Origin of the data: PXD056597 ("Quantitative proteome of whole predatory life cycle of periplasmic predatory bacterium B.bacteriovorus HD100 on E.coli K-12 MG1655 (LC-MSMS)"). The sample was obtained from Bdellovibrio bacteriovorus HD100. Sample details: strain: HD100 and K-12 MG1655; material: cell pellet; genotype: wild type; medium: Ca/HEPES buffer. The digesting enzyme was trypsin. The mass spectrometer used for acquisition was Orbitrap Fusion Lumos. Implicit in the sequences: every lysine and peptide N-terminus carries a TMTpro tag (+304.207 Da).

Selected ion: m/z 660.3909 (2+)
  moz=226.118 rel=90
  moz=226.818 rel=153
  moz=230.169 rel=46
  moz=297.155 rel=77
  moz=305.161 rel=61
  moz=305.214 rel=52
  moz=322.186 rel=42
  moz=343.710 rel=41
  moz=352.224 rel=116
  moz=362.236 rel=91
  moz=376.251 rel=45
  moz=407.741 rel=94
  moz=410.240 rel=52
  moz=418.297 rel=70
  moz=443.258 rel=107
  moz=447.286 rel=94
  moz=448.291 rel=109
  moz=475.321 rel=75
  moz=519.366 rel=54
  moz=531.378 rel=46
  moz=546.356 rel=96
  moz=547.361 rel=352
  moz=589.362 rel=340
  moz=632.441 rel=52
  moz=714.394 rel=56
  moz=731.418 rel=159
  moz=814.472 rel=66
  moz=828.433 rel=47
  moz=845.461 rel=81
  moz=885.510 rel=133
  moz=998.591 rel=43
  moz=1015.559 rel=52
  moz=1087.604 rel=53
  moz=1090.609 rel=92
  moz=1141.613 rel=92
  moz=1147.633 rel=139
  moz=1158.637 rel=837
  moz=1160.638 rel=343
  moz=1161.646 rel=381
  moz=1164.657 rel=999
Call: GINPQAIFR
How sure: 0.99
Modifications: only the fixed ones
Calculated mass: 1318.7682 Da
Matched intensity: 23%
Backbone bonds with an ion: 6 of 8
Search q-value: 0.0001
Protein match: Penicillin-binding protein 1A (mrcA, Q6MRC8)
Position in protein: 100-108
Species: Bdellovibrio bacteriovorus
Observed mass: 1318.767 Da
Order not fixed by the main ion series: P4-Q5, F8-R9
Fragment ions: internal PQA 297.155 | y2-NH3 305.161 | whole tag 305.214 | y2 322.186 | b1 362.236 | internal PQAI 410.240 | b2 475.321 | b3 589.362 | y6-NH3 714.394 | y6 731.418 | b5 814.472 | y7-NH3 828.433 | y7 845.461 | b6 885.510 | b7 998.591